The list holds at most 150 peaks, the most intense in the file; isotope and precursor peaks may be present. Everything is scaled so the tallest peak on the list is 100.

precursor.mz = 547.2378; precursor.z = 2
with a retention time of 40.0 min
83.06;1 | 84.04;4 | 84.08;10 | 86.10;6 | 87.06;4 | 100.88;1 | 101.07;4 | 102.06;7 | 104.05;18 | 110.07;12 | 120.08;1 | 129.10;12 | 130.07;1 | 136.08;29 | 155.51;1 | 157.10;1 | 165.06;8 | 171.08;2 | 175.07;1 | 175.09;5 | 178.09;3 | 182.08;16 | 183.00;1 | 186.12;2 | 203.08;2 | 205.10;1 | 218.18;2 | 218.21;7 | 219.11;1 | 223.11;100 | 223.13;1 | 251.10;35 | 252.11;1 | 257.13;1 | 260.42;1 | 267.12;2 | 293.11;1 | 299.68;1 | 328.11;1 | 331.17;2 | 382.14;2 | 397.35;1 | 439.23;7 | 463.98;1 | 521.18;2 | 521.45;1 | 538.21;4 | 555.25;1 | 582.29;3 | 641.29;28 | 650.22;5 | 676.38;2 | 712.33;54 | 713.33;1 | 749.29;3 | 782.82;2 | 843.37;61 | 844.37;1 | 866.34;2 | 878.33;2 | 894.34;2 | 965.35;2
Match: SYMASDRTY
Probability correct: 98%
Runners-up: none close
Molecular formula: C46H68N12O17S
Calculated mass: 1092.4546 Da
Share of listed intensity explained: 72%
Backbone bonds with an ion: 5 of 8
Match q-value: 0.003
Protein match: Zinc finger protein 805 (ZNF805, Q5CZA5)
Position in protein: 609-617
Measured neutral mass: 1092.461 Da
Stretches of unproven order: S1-Y2, S5-D6, R7-T8
Labelled peaks:
  223.11 a2+
  843.37 y7+
  712.33 y6+
  251.10 b2+
  136.08 immonium Y
  641.29 y5+
  104.05 immonium M
  182.08 y1+
  439.23 y3+
  175.09 int(MA-CO)
  203.08 int(MA)
  382.14 b3+
  713.33 y6+ 13C
  844.37 y7+ 13C
  252.11 b2+ 13C

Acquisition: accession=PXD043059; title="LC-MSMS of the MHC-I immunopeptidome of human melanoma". Source organism: Homo sapiens. These are peptides measured without any protease digest. Instrument used: orbitrap.